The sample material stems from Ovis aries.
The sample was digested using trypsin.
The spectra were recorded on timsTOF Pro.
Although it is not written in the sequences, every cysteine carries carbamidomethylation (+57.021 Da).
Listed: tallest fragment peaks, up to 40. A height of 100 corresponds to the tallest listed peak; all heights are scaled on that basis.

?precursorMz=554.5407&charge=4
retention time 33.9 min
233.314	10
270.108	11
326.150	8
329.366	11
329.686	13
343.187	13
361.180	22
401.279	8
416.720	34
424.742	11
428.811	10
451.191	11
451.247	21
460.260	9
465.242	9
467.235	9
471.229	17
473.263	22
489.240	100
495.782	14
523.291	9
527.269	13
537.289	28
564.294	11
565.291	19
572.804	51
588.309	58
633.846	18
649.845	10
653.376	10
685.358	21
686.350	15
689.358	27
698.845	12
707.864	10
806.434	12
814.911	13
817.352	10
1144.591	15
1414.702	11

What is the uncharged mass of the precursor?
The expression (m/z − 1.00728) × 4 evaluates to 2214.134 Da.

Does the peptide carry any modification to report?
The answer is no.

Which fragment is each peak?
int PGD	270.108
b5++	343.187
y3+	361.180
b6++	416.720
b3+	451.247
y4-H2O+	471.229
b7++	473.263
y4+	489.240
y10-H2O++	527.269
b8++	537.289
b9-NH3++	564.294
b9++	572.804
y5+	588.309
b11++	649.845
b5+	685.358
y6+	689.358
b12-NH3++	698.845
b9+	1144.591

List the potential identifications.
1) FFRPHFLQAPGDLTVQEGR | confident

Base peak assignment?
m/z 489.240 is assigned as y4+, that is, the last 4 residues (QEGR), charge 1+.

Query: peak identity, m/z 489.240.
What appears at m/z 489.240 is y4+, namely the last 4 residues (QEGR), charge 1+.

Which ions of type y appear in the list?
y3, y4, y5 and y6.